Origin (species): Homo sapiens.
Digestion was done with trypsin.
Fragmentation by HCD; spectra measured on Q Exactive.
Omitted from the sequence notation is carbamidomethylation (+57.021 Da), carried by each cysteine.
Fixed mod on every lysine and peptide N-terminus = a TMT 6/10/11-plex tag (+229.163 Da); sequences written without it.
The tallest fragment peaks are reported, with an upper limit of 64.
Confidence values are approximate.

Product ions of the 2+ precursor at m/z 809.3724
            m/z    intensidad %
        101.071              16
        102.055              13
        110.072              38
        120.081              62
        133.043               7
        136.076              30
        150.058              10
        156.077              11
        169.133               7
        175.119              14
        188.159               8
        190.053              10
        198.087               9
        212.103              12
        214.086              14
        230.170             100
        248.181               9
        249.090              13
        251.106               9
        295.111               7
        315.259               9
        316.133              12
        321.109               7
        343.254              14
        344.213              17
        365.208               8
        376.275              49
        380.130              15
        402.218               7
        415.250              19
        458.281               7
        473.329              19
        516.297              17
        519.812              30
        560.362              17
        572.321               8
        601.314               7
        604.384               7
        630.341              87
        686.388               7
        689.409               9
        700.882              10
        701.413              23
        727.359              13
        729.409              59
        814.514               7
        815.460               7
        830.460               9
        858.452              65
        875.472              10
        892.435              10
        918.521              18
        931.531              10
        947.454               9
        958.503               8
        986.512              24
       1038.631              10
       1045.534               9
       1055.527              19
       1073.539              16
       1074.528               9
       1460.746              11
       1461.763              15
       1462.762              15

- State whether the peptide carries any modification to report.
  Yes, it bears oxidation on M10.

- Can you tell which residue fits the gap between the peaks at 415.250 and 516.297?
  Peak-to-peak difference 101.047; matches threonine (T), residue mass 101.048.

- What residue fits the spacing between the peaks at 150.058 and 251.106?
  Gap: 101.048 | Match: threonine (T) | Residue mass: 101.048

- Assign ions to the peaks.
  150.058 (y1 +M) | 251.106 (y2 +T) | 344.213 (b1 +N) | 415.250 (b2 +A) | 516.297 (b3 +T) | 630.341 (b4 +N) | 729.409 (b5 +V) | 858.452 (b6 +E) | 986.512 (b7 +Q) | 1073.539 (b8 +S) | 380.130 (y3-H2O) | 1055.527 (b8-H2O) | 701.413 (a5) | 830.460 (a6) | 101.071 (Imm-Q) | 102.055 (Imm-E) | 120.081 (Imm-F) | 230.170 (intact tag)

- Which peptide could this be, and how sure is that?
  NATNVEQSFM[Oxidation]TM
ID confidence: very high, 99%

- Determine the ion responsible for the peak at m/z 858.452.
  mz=858.452; ion=b6; description=the first 6 residues (NATNVE), charge 1+

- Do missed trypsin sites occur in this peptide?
  Count: 0.